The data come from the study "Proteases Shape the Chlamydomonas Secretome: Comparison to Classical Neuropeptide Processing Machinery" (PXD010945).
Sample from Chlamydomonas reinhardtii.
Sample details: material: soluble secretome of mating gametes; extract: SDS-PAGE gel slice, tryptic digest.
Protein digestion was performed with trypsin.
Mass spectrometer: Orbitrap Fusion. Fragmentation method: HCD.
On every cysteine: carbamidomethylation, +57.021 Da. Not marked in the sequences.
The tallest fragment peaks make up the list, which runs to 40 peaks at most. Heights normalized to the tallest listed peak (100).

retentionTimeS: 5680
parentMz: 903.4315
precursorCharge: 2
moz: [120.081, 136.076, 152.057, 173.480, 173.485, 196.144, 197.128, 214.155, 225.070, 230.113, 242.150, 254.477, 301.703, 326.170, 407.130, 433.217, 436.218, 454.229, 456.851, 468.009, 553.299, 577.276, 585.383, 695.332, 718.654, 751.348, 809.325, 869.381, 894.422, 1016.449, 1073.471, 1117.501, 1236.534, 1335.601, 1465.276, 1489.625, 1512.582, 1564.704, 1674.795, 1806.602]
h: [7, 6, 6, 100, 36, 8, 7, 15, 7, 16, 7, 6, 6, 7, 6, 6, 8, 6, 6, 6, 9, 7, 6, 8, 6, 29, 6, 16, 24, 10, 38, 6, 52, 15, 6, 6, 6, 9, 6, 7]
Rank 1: QITQVYGFYEECLR
Confidence: 0.99
Lower-ranked matches: none in contention
Bond coverage: 7 of 13
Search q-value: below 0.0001
Stretches of unproven order: Q1-I2, T3-Q4, Y9-E10, E11-R14
Interpreted peaks:
577.276,y4
869.381,y6
1016.449,y7
1073.471,y8
1236.534,y9
1335.601,y10
1564.704,y12
242.150,b2
326.170,b3-NH3
454.229,b4-NH3
553.299,b5-NH3
214.155,a2
894.422,p-H2O(2+)
230.113,int. TQ
120.081,imm. F
136.076,imm. Y